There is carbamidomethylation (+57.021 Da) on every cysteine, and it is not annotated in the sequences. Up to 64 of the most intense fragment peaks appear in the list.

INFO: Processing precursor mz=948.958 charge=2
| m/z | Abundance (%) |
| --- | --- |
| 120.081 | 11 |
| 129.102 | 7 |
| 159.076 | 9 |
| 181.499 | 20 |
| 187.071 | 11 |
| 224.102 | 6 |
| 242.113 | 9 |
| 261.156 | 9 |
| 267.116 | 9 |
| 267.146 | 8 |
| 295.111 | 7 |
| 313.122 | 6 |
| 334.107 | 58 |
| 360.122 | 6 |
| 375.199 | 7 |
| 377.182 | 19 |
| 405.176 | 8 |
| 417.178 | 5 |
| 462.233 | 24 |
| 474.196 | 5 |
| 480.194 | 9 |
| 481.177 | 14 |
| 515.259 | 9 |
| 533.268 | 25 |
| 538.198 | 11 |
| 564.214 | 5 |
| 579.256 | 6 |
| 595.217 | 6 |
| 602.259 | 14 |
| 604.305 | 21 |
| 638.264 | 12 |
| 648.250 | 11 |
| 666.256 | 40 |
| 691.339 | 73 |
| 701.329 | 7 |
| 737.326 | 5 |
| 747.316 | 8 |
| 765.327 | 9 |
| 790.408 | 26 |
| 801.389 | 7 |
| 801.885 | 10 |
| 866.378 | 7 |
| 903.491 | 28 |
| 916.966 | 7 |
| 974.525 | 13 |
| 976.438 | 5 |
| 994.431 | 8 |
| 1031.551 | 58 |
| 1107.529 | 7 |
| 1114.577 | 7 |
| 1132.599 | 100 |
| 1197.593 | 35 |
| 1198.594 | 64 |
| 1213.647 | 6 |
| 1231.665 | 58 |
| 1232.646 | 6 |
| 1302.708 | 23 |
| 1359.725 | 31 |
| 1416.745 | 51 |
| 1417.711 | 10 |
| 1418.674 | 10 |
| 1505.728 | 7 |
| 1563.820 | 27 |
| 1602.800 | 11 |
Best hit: N(deam)AM(ox)FGGAVTGALVSAASNNK (99%)
PTMs: deamidation on N1 and oxidation on M3; Calculated mass: 1895.9047 Da; Matched intensity: 77%; From protein: Outer envelope pore protein 16, chloroplastic (OEP16, Q41050); Organism: Pisum sativum; Measured neutral mass: 1895.901 Da
Peak identities: y2 261.156 | y3 375.199 | y4 462.233 | y5 533.268 | y6 604.305 | y7 691.339 | y8 790.408 | y9 903.491 | y10 974.525 | y11 1031.551 | y12 1132.599 | y13 1231.665 | y14 1302.708 | y15 1359.725 | y16 1416.745 | y17 1563.820 | b2 187.071 | b3 334.107 | b4 481.177 | b5 538.198 | b6 595.217 | b7 666.256 | b8 765.327 | b9 866.378 | b11 994.431 | y1-H2O 129.102 | y5-H2O 515.259 | y12-H2O 1114.577 | y13-H2O 1213.647 | b4-CH4SO 417.178 | b5-CH4SO 474.196 | b7-CH4SO 602.259 | b7-H2O 648.250 | b8-CH4SO 701.329 | b8-H2O 747.316 | b16-NH3 1418.674 | a2 159.076 | a7 638.264 | a8 737.326 | p-CH4SO^2+ 916.966 | int(M(ox)F-CO) 267.116 | int(M(ox)F) 295.111 | imm F 120.081

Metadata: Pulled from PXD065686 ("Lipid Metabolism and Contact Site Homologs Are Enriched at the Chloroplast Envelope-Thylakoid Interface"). The specimen is from Lathyrus oleraceus. Conditions of this sample: material: chloroplast membrane fraction; extract: sucrose gradient membrane fraction, in-gel tryptic digest. The digesting enzyme was trypsin. Which instrument? Orbitrap Eclipse.